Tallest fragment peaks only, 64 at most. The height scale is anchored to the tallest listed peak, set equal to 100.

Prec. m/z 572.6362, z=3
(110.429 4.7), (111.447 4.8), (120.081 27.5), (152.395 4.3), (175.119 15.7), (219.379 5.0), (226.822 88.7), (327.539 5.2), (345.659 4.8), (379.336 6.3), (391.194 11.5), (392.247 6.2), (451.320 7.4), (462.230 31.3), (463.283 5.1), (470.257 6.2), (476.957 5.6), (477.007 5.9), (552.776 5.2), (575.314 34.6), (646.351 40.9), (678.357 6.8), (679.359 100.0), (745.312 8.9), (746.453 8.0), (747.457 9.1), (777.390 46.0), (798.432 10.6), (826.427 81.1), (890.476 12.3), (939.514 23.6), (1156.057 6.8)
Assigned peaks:
- F immonium, 120.081
- y(1), 175.119
- y(3), 391.194
- b(1), 392.247
- y(4), 462.230
- b(2), 463.283
- y(5), 575.314
- y(6), 646.351
- b(4), 679.359
- y(7), 777.390
- a(5), 798.432
- b(5), 826.427
- y(8), 890.476
- b(6), 939.514
First choice: [TMTpro]-SATDFLMALATDR
Match confidence: high
Mods: a TMTpro tag on the N-terminus | Error: -1.0 ppm | Matched intensity: 70% | Bond coverage: 10 of 12 | Organism: Bdellovibrio bacteriovorus | Order not fixed by the main ion series: T3-D4, T11-D12

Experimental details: Taxonomy: Bdellovibrio bacteriovorus HD100. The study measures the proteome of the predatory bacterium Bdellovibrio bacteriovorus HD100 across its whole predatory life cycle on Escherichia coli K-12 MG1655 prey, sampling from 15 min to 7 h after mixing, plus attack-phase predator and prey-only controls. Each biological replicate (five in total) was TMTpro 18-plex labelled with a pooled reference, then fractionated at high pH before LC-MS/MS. Recorded for this sample: strain: HD100 and K-12 MG1655; material: cell pellet; genotype: wild type; medium: Ca/HEPES buffer. Proteins were digested with trypsin. Spectra were acquired on Orbitrap Fusion Lumos.